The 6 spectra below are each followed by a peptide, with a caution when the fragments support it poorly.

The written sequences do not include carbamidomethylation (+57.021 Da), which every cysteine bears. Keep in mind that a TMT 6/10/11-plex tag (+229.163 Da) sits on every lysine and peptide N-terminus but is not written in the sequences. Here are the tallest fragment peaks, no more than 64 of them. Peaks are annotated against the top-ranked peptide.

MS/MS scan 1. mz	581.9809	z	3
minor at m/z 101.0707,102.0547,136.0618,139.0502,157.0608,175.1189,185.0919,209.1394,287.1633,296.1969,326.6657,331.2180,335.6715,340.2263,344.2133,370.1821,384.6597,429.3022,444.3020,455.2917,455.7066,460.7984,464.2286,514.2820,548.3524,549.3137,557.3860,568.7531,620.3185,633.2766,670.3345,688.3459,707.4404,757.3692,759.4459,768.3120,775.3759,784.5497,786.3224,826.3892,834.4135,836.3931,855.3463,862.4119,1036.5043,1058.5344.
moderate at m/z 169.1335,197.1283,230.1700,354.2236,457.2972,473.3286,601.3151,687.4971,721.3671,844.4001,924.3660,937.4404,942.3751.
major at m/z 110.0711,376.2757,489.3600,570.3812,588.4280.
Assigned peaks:
376.2757 y1 +K
489.3600 y2 +L
588.4280 y3 +V
687.4971 y4 +V
784.5497 y5 +P
331.2180 b1 +T
786.3224 b5
514.2820 b3-H3PO4
601.3151 b4-H3PO4
688.3459 b5-H3PO4
768.3120 b5-H2O
775.3759 b6-H3PO4
855.3463 b6-H2O
862.4119 b7-H3PO4
942.3751 b7-H2O
1058.5344 b9-H3PO4
296.1969 int PVV
230.1700 cleaved tag
First choice: TNS(+79.97)SSSSPVVLK
Estimated probability: 0.90
Other candidates: TNSS(+79.97)SSSPVVLK - 0.05

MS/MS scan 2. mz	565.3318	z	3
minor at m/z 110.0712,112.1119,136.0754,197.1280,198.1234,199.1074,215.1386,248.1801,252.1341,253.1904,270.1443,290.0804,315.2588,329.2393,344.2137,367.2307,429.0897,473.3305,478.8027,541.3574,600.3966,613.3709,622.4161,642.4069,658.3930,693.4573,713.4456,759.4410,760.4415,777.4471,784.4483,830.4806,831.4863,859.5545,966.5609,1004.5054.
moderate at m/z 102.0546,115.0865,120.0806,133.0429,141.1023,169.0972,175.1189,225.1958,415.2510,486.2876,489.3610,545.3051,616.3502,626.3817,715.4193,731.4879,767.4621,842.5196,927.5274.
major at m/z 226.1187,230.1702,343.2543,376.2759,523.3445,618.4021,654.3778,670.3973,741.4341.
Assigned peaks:
175.1189 y1 +R
545.3051 y5
658.3930 y6 +L
759.4410 y7 +T
830.4806 y8 +A
927.5274 y9 +P
344.2137 b1 +N
415.2510 b2 +A
486.2876 b3 +A
654.3778 b5 +PA
767.4621 b6 +L
626.3817 a5
252.1341 int PAT-H2O
270.1443 int PAT
102.0546 imm E
230.1702 cleaved tag
831.4863 y8 isotope
First choice: NAAPALPATLGALER
Estimated probability: 0.99

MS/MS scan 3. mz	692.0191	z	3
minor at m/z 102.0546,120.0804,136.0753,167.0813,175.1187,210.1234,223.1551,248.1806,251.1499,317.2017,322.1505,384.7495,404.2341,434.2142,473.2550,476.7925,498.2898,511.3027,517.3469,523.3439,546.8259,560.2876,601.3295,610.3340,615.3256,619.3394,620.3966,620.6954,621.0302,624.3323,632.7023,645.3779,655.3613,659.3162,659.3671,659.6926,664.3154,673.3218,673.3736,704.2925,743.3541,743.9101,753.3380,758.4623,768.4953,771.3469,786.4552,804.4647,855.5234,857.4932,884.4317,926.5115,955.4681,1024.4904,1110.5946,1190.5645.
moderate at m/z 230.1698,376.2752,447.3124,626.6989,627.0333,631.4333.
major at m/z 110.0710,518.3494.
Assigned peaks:
376.2752 y1 +K
447.3124 y2 +A
518.3494 y3 +A
631.4333 y4 +I
768.4953 y5 +H
384.7495 y5++
855.5234 y6 +S
476.7925 y7++ +P
560.2876 y8++ +S(+79.97)
317.2017 b1 +S
404.2341 b2 +S
771.3469 b5 +S(+79.97)SL
884.4317 b6 +L
955.4681 b7 +A
511.3027 y8-H3PO4++
546.8259 y9-H3PO4++
473.2550 b3-H3PO4
673.3736 b5-H3PO4
753.3380 b5-H2O
786.4552 b6-H3PO4
857.4932 b7-H3PO4
1024.4904 b8-H3PO4
673.3218 b11-H3PO4++
743.3541 a5
223.1551 int HI-CO
251.1499 int HI
322.1505 int PSH
110.0710 imm H
230.1698 cleaved tag
First choice: SSS(+79.97)SLLAS(+79.97)PSHIAAK
Estimated probability: 0.85
Other candidates: SSSS(+79.97)LLAS(+79.97)PSHIAAK - 0.10

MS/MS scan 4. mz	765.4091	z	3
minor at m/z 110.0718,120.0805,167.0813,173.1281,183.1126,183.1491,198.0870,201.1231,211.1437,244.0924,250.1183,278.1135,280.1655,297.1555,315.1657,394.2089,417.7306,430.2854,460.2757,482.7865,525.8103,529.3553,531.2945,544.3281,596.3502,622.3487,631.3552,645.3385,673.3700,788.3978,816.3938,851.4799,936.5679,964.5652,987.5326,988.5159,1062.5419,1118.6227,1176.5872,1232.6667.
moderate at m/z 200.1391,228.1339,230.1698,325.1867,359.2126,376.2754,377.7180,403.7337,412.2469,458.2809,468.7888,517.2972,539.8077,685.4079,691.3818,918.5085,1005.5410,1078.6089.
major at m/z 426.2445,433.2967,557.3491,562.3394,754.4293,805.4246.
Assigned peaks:
376.2754 y1 +K
433.2967 y2 +G
562.3394 y3 +E
691.3818 y4 +E
805.4246 y5 +N
918.5085 y6 +L
1005.5410 y7 +S
1118.6227 y8 +I
1232.6667 y9 +N
359.2126 b1 +E
458.2809 b2 +V
557.3491 b3 +V
685.4079 b4 +Q
1062.5419 b7 +S(+79.97)PL
1176.5872 b8 +N
544.3281 y3-H2O
673.3700 y4-H2O
788.3978 y5-NH3
394.2089 y5-H2O++
987.5326 y7-H2O
988.5159 y7-NH3
754.4293 b5-H3PO4
851.4799 b6-H3PO4
964.5652 b7-H3PO4
1078.6089 b8-H3PO4
430.2854 a2
529.3553 a3
173.1281 int IS-CO
183.1126 int IS-H2O
183.1491 int PL-CO
200.1391 int VQ-CO
201.1231 int IS
211.1437 int PL
228.1339 int VQ
244.0924 int NE
297.1555 int NIS-H2O
315.1657 int NIS
325.1867 int PLN
230.1698 cleaved tag
First choice: EVVQS(+79.97)PLNISLNEEGK
Estimated probability: 0.99

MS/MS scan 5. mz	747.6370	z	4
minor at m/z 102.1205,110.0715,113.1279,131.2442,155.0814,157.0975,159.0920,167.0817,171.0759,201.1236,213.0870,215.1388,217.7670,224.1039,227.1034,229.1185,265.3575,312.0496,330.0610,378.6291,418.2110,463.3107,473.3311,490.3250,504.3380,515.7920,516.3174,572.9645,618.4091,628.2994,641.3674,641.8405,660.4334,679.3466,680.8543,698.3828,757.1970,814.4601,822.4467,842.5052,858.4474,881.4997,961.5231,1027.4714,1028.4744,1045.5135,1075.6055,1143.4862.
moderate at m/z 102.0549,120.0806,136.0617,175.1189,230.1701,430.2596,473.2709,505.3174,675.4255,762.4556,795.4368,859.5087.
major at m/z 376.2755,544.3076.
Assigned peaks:
376.2755 y1 +K
505.3174 y2 +E
618.4091 y3 +L
675.4255 y4 +G
762.4556 y5 +S
859.5087 y6 +P
430.2596 y6++
473.2709 b2 +GW
544.3076 b3 +A
641.3674 b4 +P
795.4368 b6 +PG
516.3174 a3
155.0814 int PG
201.1236 int LD-CO
229.1185 int LD
102.0549 imm E
159.0920 imm W
230.1701 cleaved tag
First choice: GWAPPGPS(+79.97)PSSGALDLLDTPSGLEK
Estimated probability: 0.75
Other candidates: GWAPPGPSPS(+79.97)SGALDLLDTPSGLEK - 0.05; GWAPPGPSPSS(+79.97)GALDLLDTPSGLEK - 0.05

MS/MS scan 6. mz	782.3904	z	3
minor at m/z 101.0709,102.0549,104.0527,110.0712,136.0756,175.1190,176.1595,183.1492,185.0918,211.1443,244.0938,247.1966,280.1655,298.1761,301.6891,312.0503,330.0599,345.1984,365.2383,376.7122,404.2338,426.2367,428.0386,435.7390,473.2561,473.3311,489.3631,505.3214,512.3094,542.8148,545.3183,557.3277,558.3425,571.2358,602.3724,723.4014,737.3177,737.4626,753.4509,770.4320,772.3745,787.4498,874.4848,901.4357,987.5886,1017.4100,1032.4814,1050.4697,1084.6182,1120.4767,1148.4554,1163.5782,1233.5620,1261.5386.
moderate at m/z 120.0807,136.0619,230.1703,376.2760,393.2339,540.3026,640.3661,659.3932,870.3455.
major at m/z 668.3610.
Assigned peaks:
376.2760 y1 +K
505.3214 y2 +E
602.3724 y3 +P
301.6891 y3++
659.3932 y4 +G
787.4498 y5 +Q
874.4848 y6 +S
1084.6182 y8 +PL
542.8148 y8++
404.2338 b2 +SS
571.2358 b3 +S(+79.97)
870.3455 b6 +PSD
1017.4100 b7 +F
1148.4554 b8 +M
1261.5386 b9 +L
770.4320 y5-NH3
473.2561 b3-H3PO4
772.3745 b6-H3PO4
1050.4697 b8-H3PO4
280.1655 int PLS-H2O
298.1761 int PLS
426.2367 int PLSQ
101.0709 imm Q
102.0549 imm E
104.0527 imm M
120.0807 imm F
230.1703 cleaved tag
First choice: SSS(+79.97)PSDFMLPLSQGPEK
Estimated probability: 0.95

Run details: The biological material was derived from Rattus norvegicus. The sample was digested using trypsin. The instrument in this experiment was LTQ Orbitrap Elite.